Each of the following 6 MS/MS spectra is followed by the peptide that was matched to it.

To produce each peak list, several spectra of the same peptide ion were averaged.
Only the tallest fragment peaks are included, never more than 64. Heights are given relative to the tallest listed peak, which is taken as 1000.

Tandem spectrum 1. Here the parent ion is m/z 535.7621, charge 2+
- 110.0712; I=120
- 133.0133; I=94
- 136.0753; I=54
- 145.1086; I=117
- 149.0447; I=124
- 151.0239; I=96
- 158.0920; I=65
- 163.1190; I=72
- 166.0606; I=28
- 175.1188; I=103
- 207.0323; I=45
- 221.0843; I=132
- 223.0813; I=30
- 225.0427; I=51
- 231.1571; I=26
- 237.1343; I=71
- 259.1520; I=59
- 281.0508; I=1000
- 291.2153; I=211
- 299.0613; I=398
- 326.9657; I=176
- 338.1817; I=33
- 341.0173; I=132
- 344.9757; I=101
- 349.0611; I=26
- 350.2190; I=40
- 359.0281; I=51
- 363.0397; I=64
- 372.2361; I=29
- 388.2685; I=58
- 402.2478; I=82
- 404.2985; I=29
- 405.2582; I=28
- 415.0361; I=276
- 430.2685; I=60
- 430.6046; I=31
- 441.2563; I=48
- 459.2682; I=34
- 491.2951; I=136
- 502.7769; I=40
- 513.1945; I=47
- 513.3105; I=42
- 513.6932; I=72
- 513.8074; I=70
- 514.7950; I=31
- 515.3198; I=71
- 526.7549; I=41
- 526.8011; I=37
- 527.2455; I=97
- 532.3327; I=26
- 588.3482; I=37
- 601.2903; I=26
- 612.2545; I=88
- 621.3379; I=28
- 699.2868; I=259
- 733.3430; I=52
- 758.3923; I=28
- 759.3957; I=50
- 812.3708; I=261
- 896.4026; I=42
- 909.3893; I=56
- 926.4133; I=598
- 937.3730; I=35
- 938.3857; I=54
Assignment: [iTRAQ4plex]-NLSC[Carbamidomethyl]NYR, 99%
Intensity explained: 22%
What each peak is: 136.0753 -> imm. Y | 145.1086 -> intact tag | 158.0920 -> y1-17 | 175.1188 -> y1 | 231.1571 -> a1 | 259.1520 -> b1 | 338.1817 -> y2 | 372.2361 -> b2 | 441.2563 -> b3-18 | 459.2682 -> b3 | 526.7549 -> precursor-18^2+ | 527.2455 -> precursor-17^2+ | 601.2903 -> b4-18 | 612.2545 -> y4 | 699.2868 -> y5 | 733.3430 -> b5 | 812.3708 -> y6 | 896.4026 -> b6

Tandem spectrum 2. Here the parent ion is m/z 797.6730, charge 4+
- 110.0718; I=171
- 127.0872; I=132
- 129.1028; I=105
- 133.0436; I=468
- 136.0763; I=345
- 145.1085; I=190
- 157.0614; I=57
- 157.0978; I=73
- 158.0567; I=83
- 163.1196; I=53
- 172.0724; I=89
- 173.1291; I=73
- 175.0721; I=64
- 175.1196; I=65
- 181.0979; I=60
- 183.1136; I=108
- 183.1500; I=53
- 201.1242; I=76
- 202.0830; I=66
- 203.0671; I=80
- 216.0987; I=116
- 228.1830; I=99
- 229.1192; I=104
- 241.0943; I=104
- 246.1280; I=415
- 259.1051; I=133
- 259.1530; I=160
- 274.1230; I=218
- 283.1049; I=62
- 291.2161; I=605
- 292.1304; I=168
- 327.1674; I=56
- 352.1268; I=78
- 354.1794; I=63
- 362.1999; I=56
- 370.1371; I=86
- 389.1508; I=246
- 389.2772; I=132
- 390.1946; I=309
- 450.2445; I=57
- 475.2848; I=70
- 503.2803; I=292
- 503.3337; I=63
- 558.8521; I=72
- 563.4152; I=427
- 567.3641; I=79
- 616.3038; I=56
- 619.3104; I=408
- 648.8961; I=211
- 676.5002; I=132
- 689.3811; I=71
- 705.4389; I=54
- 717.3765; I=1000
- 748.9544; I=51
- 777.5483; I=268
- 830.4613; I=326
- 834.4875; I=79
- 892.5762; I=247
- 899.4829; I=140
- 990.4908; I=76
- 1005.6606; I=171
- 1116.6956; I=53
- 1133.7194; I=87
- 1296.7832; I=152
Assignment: [iTRAQ4plex]-NMIDVIC[Carbamidomethyl]IDSSQGNSIYQIDTIK[iTRAQ4plex]K[iTRAQ4plex], 99%
Intensity explained: 81%
What each peak is: 133.0436 -> imm. C(cam) | 136.0763 -> imm. Y | 145.1085 -> intact tag | 157.0614 -> internal-SS-18 | 172.0724 -> internal-GN | 173.1291 -> internal-SI-28 | 175.0721 -> internal-SS | 183.1136 -> internal-SI-18 | 201.1242 -> internal-SI | 202.0830 -> internal-NS | 203.0671 -> internal-DS | 216.0987 -> internal-SQ | 229.1192 -> internal-ID | 241.0943 -> internal-GNS-18 | 246.1280 -> internal-IC[Carbamidomethyl]-28 | 259.1051 -> internal-GNS | 259.1530 -> b1 | 274.1230 -> internal-IC[Carbamidomethyl] | 291.2161 -> y1 | 292.1304 -> internal-YQ | 362.1999 -> a2 | 389.1508 -> internal-C[Carbamidomethyl]ID | 389.2772 -> y4^2+ | 390.1946 -> b2 | 475.2848 -> a3 | 503.2803 -> b3 | 503.3337 -> y6^2+ | 558.8521 -> y7-17^2+ | 563.4152 -> y2 | 567.3641 -> y7^2+ | 648.8961 -> y8^2+ | 676.5002 -> y3 | 689.3811 -> a5 | 705.4389 -> y9^2+ | 717.3765 -> b5 | 748.9544 -> y10^2+ | 777.5483 -> y4 | 830.4613 -> b6 | 834.4875 -> y12^2+ | 892.5762 -> y5 | 990.4908 -> b7 | 1005.6606 -> y6 | 1116.6956 -> y7-17 | 1133.7194 -> y7 | 1296.7832 -> y8

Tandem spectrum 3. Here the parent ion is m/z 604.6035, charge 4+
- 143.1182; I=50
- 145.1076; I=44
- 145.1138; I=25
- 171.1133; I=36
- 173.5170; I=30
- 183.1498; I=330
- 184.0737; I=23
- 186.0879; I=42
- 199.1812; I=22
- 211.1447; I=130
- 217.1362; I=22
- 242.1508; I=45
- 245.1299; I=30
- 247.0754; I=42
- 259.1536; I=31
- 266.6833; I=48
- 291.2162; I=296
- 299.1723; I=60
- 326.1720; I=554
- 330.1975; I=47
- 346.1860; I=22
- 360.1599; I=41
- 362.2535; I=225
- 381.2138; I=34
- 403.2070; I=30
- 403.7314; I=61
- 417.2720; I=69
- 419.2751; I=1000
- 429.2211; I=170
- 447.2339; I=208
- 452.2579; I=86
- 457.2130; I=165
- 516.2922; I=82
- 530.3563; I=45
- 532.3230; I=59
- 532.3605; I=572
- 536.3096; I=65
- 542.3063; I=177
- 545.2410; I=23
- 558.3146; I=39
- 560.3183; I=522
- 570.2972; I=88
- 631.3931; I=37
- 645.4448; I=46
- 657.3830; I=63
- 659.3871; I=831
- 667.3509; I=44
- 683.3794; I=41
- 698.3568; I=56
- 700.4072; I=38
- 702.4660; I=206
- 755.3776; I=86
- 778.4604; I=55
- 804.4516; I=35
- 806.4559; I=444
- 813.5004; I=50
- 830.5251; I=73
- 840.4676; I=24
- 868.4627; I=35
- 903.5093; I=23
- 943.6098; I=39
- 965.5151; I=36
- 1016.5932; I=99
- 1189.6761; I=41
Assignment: [iTRAQ4plex]-NSTIVFPLPIDMLQGIIGAK[iTRAQ4plex], 99%
Intensity explained: 88%
What each peak is: 143.1182 -> internal-GI-28 | 145.1076 -> intact tag | 171.1133 -> internal-GI | 183.1498 -> internal-PL-28 | 186.0879 -> internal-QG | 211.1447 -> internal-PL | 217.1362 -> internal-FP-28 | 242.1508 -> internal-LQ | 245.1299 -> internal-FP | 247.0754 -> internal-DM | 259.1536 -> b1 | 266.6833 -> y4^2+ | 291.2162 -> y1 | 299.1723 -> internal-LQG | 326.1720 -> internal-PID | 346.1860 -> b2 | 360.1599 -> internal-IDM | 362.2535 -> y2 | 419.2751 -> y3 | 429.2211 -> b3-18 | 447.2339 -> b3 | 457.2130 -> internal-PIDM | 532.3230 -> a4 | 532.3605 -> y4 | 536.3096 -> internal-PLPID | 542.3063 -> b4-18 | 560.3183 -> b4 | 570.2972 -> internal-PIDML | 631.3931 -> a5 | 645.4448 -> y5 | 659.3871 -> b5 | 667.3509 -> internal-PLPIDM | 698.3568 -> internal-PIDMLQ | 700.4072 -> y12^2+ | 702.4660 -> y6 | 778.4604 -> a6 | 806.4559 -> b6 | 813.5004 -> y7-17 | 830.5251 -> y7 | 903.5093 -> b7 | 943.6098 -> y8 | 1016.5932 -> b8 | 1189.6761 -> y10

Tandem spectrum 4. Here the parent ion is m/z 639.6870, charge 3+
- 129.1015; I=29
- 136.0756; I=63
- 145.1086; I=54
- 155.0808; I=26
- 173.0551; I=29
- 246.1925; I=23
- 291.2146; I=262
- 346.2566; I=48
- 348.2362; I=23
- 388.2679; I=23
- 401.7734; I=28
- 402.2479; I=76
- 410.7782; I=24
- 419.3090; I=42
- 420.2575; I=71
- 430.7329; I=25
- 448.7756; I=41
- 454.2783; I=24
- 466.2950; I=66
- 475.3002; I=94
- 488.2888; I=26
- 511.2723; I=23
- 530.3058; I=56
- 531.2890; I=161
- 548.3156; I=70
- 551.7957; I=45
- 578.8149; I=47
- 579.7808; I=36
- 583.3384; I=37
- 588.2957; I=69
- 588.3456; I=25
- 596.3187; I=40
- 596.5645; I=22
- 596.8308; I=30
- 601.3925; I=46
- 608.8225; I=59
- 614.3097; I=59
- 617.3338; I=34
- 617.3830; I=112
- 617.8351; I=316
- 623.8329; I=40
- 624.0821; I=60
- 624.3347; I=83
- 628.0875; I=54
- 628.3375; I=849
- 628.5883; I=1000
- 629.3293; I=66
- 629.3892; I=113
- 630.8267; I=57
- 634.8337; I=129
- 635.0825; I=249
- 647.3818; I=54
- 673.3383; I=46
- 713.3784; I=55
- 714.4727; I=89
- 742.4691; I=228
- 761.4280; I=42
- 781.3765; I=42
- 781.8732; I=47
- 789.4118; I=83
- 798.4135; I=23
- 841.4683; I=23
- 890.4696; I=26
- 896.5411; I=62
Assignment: [iTRAQ4plex]-RVASALPGMENVQEK[iTRAQ4plex], 99%
Intensity explained: 27%
What each peak is: 145.1086 -> intact tag | 291.2146 -> y1 | 402.2479 -> y2-18 | 420.2575 -> y2 | 448.7756 -> b8^2+ | 530.3058 -> y3-18 | 531.2890 -> y3-17 | 548.3156 -> y3 | 578.8149 -> b10^2+ | 579.7808 -> y9-17^2+ | 588.2957 -> y9^2+ | 601.3925 -> a5 | 629.3892 -> b5 | 647.3818 -> y4 | 714.4727 -> a6 | 742.4691 -> b6 | 761.4280 -> y5 | 890.4696 -> y6 | 896.5411 -> b8

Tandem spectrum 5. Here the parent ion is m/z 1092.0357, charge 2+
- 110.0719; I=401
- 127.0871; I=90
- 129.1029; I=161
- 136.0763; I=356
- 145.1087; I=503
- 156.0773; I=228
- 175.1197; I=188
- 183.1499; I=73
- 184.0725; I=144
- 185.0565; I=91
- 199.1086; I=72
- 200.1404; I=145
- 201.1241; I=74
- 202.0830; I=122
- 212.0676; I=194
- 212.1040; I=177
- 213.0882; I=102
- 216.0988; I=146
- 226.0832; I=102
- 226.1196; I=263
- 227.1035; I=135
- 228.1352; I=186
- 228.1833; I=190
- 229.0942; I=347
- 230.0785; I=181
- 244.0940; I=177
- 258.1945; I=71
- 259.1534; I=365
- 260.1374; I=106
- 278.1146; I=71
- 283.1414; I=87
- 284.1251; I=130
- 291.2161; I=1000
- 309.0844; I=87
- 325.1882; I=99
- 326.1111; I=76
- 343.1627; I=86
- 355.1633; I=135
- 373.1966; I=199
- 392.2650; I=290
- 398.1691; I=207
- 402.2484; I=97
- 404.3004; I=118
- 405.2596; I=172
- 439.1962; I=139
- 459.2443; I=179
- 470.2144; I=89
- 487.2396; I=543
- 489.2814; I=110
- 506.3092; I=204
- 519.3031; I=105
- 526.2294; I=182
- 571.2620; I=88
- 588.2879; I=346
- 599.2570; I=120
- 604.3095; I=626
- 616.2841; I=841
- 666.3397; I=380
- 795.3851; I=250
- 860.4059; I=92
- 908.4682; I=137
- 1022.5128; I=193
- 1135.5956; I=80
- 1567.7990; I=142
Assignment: [iTRAQ4plex]-NNNEPFSTLNLEC[Carbamidomethyl]NTK[iTRAQ4plex], 99%
Intensity explained: 46%
What each peak is: 145.1087 -> intact tag | 259.1534 -> b1 | 291.2161 -> y1 | 373.1966 -> b2 | 392.2650 -> y2 | 459.2443 -> a3 | 470.2144 -> b3-17 | 487.2396 -> b3 | 489.2814 -> y3-17 | 506.3092 -> y3 | 588.2879 -> a4 | 599.2570 -> b4-17 | 616.2841 -> b4 | 666.3397 -> y4 | 795.3851 -> y5 | 860.4059 -> b6 | 908.4682 -> y6 | 1022.5128 -> y7 | 1135.5956 -> y8 | 1567.7990 -> y12

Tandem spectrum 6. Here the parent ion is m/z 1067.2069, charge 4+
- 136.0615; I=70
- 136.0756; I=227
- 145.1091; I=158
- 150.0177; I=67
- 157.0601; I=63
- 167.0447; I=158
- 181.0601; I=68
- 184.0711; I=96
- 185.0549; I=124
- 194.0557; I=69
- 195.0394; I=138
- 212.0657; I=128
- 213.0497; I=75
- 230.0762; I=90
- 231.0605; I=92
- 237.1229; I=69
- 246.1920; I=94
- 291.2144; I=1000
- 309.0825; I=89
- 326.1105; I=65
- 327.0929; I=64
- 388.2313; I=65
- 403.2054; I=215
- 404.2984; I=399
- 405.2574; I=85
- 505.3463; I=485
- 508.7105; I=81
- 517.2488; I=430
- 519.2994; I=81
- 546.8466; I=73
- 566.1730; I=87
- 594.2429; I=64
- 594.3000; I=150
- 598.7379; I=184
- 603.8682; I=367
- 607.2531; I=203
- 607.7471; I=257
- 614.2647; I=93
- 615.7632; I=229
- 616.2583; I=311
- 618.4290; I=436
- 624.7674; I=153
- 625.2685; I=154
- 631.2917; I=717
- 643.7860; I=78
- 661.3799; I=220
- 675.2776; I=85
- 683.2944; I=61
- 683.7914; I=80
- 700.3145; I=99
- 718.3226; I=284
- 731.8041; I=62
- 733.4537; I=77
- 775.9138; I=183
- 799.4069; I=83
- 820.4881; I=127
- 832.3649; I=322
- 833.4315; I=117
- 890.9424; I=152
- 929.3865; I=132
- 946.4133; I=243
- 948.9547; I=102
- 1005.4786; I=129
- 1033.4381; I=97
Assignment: [iTRAQ4plex]-SGNNNSNNSNTYDDGDVDNDNDDDNDDNK[iTRAQ4plex]SDITIK[iTRAQ4plex], 99%
Intensity explained: 64%
What each peak is: 136.0756 -> imm. Y | 145.1091 -> intact tag | 230.0762 -> internal-DN | 231.0605 -> internal-DD | 291.2144 -> y1 | 403.2054 -> b3 | 404.2984 -> y2 | 505.3463 -> y3 | 517.2488 -> b4 | 546.8466 -> y7^2+ | 594.3000 -> y13^3+ | 603.8682 -> y8^2+ | 614.2647 -> b5-17 | 618.4290 -> y4 | 631.2917 -> b5 | 661.3799 -> y9^2+ | 700.3145 -> b6-18 | 718.3226 -> b6 | 733.4537 -> y5 | 775.9138 -> y11^2+ | 820.4881 -> y6 | 832.3649 -> b7 | 833.4315 -> y12^2+ | 890.9424 -> y13^2+ | 929.3865 -> b8-17 | 946.4133 -> b8 | 1005.4786 -> y15^2+ | 1033.4381 -> b9

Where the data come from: Sample origin: Plasmodium falciparum. How were the ions fragmented? By HCD.